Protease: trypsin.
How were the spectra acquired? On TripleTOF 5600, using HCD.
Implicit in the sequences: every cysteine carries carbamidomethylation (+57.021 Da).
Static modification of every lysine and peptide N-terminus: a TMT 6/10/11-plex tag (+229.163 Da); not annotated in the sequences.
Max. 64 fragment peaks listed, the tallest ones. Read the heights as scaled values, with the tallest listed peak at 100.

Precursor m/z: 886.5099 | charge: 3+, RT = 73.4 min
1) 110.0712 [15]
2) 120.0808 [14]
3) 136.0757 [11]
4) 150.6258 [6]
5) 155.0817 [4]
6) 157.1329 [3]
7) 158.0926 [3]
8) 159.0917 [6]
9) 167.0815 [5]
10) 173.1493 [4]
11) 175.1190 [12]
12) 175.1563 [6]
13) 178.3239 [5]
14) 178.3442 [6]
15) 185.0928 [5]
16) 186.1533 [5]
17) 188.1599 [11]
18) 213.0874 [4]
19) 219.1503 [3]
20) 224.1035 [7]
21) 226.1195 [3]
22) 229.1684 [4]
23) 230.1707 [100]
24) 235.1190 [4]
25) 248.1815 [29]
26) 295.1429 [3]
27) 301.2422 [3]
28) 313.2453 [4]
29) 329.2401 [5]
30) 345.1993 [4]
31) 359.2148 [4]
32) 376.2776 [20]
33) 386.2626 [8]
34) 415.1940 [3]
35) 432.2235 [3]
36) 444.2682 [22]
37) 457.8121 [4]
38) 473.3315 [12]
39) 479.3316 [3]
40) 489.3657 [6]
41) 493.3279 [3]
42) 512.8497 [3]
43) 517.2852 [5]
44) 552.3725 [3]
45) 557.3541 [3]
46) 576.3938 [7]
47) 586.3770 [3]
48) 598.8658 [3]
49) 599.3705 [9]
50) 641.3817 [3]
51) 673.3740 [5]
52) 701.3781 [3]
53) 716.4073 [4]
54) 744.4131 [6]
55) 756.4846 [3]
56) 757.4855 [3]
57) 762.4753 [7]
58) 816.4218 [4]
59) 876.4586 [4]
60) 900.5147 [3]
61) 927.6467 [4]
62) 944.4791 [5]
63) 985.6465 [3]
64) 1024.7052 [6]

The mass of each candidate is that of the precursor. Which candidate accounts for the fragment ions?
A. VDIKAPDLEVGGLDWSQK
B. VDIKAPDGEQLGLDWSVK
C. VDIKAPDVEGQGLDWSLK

Answer: C, VDIKAPDVEGQGLDWSLK. The b and y ions that match come to 8 for A, 8 for B and 11 for C.

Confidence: secure, 99%
Ion assignments: 159.0917 = imm(W) | 230.1707 = tag ion | 301.2422 = a1 | 329.2401 = b1 | 376.2776 = y1 | 444.2682 = b2 | 457.8121 = b4^2 | 489.3657 = y2 | 493.3279 = b5^2 | 557.3541 = b3 | 576.3938 = y3 | 586.3770 = internal-DIK | 599.3705 = b7^2 | 641.3817 = internal-KAPD | 762.4753 = y4 | 985.6465 = b5